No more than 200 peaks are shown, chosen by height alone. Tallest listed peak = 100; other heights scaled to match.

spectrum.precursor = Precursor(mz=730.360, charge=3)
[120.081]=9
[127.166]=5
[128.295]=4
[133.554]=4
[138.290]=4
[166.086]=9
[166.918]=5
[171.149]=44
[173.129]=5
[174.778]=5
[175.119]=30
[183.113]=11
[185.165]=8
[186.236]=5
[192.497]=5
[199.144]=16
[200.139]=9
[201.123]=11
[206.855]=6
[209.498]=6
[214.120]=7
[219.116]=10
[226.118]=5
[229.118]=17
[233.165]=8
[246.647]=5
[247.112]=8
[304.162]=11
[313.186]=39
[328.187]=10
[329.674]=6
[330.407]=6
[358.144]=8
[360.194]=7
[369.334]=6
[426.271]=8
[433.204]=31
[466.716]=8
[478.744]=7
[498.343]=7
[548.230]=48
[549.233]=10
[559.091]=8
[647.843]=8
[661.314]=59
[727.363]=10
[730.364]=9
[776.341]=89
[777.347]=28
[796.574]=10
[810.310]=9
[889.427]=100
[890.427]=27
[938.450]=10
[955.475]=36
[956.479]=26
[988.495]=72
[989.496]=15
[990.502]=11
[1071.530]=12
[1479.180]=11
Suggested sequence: VVNLGDEVEVM(ox)VLDIDEER
Assignment confidence: confident
Bond coverage: 13 of 18
From protein: Small ribosomal subunit protein bS1 (THSYN_04040, A0A2K8U3P7)
Organism: Candidatus Thiodictyon
Stretches of unproven order: G5-E7, V8-E9, V10-M11
Labelled peaks:
171.15: a2
175.12: y1
199.14: b2
201.12: internal-EV-CO
214.12: internal-VN
219.12: internal-VM(ox)-CO
229.12: internal-EV
247.11: internal-VM(ox)
304.16: y2
313.19: b3
328.19: internal-VEV
360.19: internal-M(ox)VL
426.27: b4
433.20: y3
548.23: y4
549.23: y4 isotope
661.31: y5
727.36: b7
730.36: precursor+++
776.34: y6
777.35: y6 isotope
889.43: y7
890.43: y7 isotope
938.45: b9-NH3
955.48: b9
956.48: b9 isotope
988.50: y8
989.50: y8 isotope
990.50: y8 2nd isotope
1071.53: y9-CH4SO

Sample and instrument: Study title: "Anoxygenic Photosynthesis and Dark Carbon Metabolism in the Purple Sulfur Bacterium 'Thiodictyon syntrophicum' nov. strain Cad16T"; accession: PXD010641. The sample comes from Candidatus Thiodictyon syntrophicum str. Cad16. Sample conditions: strain: Cad16T; genome: GCA_002813775.1; material: cells from in situ dialysis bag culture; medium: autotrophic Pfennig's medium II; setting: Lake Cadagno chemocline, in situ. Digestion protease: trypsin. Mass spectrometer: Q Exactive. Fragmentation method: HCD.